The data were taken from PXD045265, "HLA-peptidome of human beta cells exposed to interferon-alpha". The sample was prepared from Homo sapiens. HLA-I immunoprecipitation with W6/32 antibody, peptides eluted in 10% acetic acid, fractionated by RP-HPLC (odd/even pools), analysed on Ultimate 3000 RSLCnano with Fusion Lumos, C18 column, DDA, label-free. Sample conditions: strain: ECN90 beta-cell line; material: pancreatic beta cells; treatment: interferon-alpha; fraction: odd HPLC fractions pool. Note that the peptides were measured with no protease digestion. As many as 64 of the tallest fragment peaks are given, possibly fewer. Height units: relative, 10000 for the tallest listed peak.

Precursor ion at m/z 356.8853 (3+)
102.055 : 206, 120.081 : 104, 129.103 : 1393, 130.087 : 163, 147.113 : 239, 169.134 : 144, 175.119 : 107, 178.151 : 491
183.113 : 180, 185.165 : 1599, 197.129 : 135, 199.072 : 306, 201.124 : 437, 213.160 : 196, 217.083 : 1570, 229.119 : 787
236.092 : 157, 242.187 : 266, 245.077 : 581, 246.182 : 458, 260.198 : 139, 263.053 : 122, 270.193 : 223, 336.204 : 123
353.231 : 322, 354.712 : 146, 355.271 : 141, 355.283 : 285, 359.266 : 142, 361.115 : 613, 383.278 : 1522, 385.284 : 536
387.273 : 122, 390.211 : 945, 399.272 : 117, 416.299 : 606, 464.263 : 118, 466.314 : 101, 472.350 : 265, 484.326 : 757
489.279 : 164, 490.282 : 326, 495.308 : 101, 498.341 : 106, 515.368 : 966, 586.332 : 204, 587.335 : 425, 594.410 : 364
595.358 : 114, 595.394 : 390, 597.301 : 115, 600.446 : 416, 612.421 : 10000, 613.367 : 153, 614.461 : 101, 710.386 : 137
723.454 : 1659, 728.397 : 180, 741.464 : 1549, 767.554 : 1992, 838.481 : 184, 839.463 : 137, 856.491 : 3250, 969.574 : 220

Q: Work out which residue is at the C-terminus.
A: Lysine [K].

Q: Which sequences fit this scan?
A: VIDEPVRLK (confidence 99%)

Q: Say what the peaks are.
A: 612.421 y5, 856.491 y7, 723.454 y6-H2O, 185.165 a2, 217.083 int. DE-CO, 741.464 y6, 129.103 y1-H2O, 515.368 y4, 229.119 int. ID, 416.299 y3, 245.077 int. DE, 201.124 int. ID-CO, 595.394 y5-NH3, 353.231 int. PVR, 242.187 y2-H2O, 147.113 y1, 969.574 y8, 102.055 immonium E, 213.160 b2, 838.481 y7-H2O, 130.087 y1-NH3, 169.134 int. PV-CO, 260.198 y2, 839.463 y7-NH3, 197.129 int. PV, 399.272 y3-NH3, 498.341 y4-NH3, 466.314 int. PVRL
Likely co-fragmented peptide: RLLPPVGTGR/3 at m/z 355.89, with 175.119 y1, 270.193 b2, 383.278 b3, 390.211 y4, 489.279 y5, 586.332 y6